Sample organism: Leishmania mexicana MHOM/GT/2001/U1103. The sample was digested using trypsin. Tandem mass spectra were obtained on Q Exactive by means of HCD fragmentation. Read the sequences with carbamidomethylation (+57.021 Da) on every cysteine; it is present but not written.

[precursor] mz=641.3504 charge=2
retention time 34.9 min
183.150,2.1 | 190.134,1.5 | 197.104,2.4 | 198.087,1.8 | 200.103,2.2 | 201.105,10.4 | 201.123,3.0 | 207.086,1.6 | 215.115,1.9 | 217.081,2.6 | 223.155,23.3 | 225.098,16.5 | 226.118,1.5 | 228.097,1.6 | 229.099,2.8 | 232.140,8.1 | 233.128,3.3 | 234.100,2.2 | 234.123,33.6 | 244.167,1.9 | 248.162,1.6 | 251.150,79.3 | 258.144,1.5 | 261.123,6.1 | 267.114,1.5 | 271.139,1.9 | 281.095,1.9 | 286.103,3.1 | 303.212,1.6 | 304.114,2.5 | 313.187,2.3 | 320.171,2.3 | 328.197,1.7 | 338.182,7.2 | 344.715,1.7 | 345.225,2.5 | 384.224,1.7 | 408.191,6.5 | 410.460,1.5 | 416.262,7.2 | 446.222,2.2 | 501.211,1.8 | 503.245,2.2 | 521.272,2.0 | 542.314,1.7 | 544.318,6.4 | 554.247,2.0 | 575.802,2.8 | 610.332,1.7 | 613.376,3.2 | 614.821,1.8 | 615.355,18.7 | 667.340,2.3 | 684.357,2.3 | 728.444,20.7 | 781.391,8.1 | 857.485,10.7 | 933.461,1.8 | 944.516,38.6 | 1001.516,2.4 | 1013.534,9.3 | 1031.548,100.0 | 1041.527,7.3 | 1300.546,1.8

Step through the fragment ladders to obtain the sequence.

Precursor (2+) at m/z 641.3504: neutral mass 1280.686 Da.

In the y series, reading runs from the C-terminus and begins at water plus a proton (19.018):
y2 232.140: +213.122 = a gap that fits G + R, or N + V (order open)
y3 345.225: +113.085 = L/I
y4 416.262: +71.037 = A
y5 544.318: +128.056 = Q
y6 615.355: +71.037 = A
y7 728.444: +113.089 = L/I
y8 857.485: +129.041 = E
y9 944.516: +87.031 = S
y10 1031.548: +87.032 = S
Final y -> MH+: 250.15 = a gap that fits H + L/I (order open)

For the b series, read from the N-terminus and start from a proton (1.007):
b2 251.150: +250.143 = a gap that fits H + L/I (order open)
b3 338.182: +87.032 = S
b ion 667.340: +329.158 = residues left unassigned

These singly charged ions give only part of the sequence: <gap 250.143>SSELAQAL<gap 213.122>. I and L are not distinguished.

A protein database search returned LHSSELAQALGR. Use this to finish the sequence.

- LH: calculated 250.143, observed 250.143
- GR: calculated 213.123, observed 213.122
Its calculated mass is 1280.684 Da, and the precursor gives 1280.686.

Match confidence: very high
Assignments:
int HS-CO: 197.104
int AQ: 200.103
int HS-H2O: 207.086
y2-NH3: 215.115
int SE: 217.081
a2: 223.155
int HS: 225.098
y2: 232.140
b2: 251.150
int AQA: 271.139
int SSE-H2O: 286.103
int SSE: 304.114
int LAQ: 313.187
b3-H2O: 320.171
y3-NH3: 328.197
b3: 338.182
y3: 345.225
int LAQA: 384.224
y4: 416.262
y5: 544.318
y11-H2O²⁺: 575.802
y6: 615.355
b6: 667.340
y7: 728.444
y8: 857.485
y9: 944.516
y10-H2O: 1013.534
y10: 1031.548